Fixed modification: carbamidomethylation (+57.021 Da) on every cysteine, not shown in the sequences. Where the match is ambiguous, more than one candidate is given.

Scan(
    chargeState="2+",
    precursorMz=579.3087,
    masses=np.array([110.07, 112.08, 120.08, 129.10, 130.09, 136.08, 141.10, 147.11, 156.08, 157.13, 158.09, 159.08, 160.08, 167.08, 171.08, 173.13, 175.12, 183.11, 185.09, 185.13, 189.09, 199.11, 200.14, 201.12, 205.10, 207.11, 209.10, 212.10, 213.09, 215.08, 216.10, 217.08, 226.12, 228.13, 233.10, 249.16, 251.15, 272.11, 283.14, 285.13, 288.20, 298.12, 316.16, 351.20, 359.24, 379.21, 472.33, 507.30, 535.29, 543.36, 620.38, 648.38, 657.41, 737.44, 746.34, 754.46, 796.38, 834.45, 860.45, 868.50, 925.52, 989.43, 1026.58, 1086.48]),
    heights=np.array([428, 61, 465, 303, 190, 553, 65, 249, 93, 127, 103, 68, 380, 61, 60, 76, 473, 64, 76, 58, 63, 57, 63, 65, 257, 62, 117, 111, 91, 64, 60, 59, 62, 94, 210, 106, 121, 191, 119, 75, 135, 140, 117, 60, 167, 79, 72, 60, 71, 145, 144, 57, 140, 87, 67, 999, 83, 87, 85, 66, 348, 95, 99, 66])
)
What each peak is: y1+ 175.12 | y2+ 288.20 | y3+ 359.24 | y4+ 472.33 | y5+ 543.36 | y6+ 657.41 | y7+ 754.46 | y8+ 868.50 | y9+ 925.52 | y10+ 1026.58 | b2+ 233.10 | y1-NH3+ 158.09 | y7-NH3+ 737.44 | b2-H2O+ 215.08 | a2+ 205.10 | int(PNA) 283.14
Proposed peptide: MTGNPNALALR
Assignment confidence: high, 99%
Monoisotopic mass: 1156.6023 Da
Mass error: +0.5 ppm
Matched intensity: 37%
Backbone bonds with an ion: 10 of 10
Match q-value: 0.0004
Precursor neutral mass: 1156.603 Da
Specificity: one end was not made by the enzyme

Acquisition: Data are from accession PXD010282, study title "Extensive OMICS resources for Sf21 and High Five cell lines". Organisms in this study: Spodoptera frugiperda and Trichoplusia ni. Recorded for this sample: strain: Sf21; material: cells; extract: tryptic peptides, high pH reversed-phase prefractionated; method: MaxQuant Andromeda peak list, HCD FTMS. Proteins were proteolysed with trypsin. The software merged each recognised isotope cluster into one peak at charge 1.